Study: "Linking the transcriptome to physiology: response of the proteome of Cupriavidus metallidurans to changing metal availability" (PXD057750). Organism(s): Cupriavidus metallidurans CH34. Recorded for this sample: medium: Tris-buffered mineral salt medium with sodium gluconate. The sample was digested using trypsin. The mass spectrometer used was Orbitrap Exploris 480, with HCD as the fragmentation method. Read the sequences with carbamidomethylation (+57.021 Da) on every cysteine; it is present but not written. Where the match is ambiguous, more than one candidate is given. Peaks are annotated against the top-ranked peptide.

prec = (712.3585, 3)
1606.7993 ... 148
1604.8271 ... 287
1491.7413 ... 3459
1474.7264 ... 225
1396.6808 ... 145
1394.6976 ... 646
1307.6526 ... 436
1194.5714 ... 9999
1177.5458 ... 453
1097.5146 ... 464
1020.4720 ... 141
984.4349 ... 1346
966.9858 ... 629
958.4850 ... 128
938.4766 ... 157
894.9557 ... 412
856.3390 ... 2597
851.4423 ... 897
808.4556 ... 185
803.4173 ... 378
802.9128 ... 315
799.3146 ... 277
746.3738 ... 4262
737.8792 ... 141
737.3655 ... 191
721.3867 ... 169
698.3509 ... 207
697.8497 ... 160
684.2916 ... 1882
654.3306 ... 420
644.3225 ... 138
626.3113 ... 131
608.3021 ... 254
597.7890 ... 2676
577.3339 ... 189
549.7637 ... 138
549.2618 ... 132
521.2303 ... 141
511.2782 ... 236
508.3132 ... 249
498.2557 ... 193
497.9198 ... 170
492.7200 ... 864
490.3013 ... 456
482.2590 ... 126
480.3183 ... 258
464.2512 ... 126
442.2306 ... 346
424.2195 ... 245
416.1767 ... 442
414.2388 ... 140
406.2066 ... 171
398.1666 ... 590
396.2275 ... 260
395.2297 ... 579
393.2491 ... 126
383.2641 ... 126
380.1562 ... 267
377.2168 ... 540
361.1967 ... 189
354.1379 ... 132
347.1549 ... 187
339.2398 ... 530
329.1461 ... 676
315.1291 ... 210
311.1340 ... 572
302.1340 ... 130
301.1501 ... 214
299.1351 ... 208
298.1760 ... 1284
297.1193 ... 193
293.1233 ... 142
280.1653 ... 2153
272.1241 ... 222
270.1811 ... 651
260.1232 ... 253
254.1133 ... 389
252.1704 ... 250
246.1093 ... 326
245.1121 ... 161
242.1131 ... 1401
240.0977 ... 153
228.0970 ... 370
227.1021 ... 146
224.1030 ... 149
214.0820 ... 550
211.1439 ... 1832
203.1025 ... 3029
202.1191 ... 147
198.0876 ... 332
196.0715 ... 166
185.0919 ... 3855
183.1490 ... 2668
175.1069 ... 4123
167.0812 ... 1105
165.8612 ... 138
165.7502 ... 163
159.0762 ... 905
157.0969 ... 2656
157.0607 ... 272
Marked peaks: 361.1967 is y2 +WR, 521.2303 is y3 +C, 684.2916 is y4 +Y, 799.3146 is y5 +D, 856.3390 is y6 +G, 984.4349 is y7 +K, 492.7200 is y7^2, 1097.5146 is y8 +L, 549.2618 is y8^2, 1194.5714 is y9 +P, 597.7890 is y9^2, 1307.6526 is y10 +I, 654.3306 is y10^2, 1394.6976 is y11 +S, 697.8497 is y11^2, 1491.7413 is y12 +P, 746.3738 is y12^2, 1604.8271 is y13 +L, 802.9128 is y13^2, 851.4423 is y14^2 +P, 894.9557 is y15^2 +S, 938.4766 is y16^2 +S, 966.9858 is y17^2 +G, 203.1025 is b2 +TT, 260.1232 is b3 +G, 347.1549 is b4 +S, 644.3225 is b7 +SPL, 1177.5458 is y9-NH3, 1474.7264 is y12-NH3, 737.3655 is y12-H2O^2, 185.0919 is b2-H2O, 242.1131 is b3-H2O, 329.1461 is b4-H2O, 416.1767 is b5-H2O, 626.3113 is b7-H2O, 175.1069 is a2, 159.0762 is int TG, 183.1490 is int PL-CO, 211.1439 is int PL, 228.0970 is int TGS-H2O, 246.1093 is int TGS, 254.1133 is int SSP-H2O, 272.1241 is int SSP, 280.1653 is int SPL-H2O, 298.1760 is int SPL, 301.1501 is int KGD, 339.2398 is int PLK, 395.2297 is int SPLP, 508.3132 is int PLPSI, 549.7637 is y8^2 iso1, 698.3509 is y11^2 iso1, 803.4173 is y13^2 iso1
What it could be:
1. TTGSSPLPSIPLKGDYCWR [very high]
Modified residues: only the fixed ones
Elemental formula: C95H147N25O29S
Monoisotopic mass: 2134.0517 Da
Bonds covered: 16 of 18
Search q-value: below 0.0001
Source protein: 2-hydroxychromene-2-carboxylate isomerase (Rmet_0109, Q1LS81)
Protein positions: 47-65
Protein's organism: Cupriavidus metallidurans
Neutral mass: 2134.054 Da
Order taken from the database: W18-R19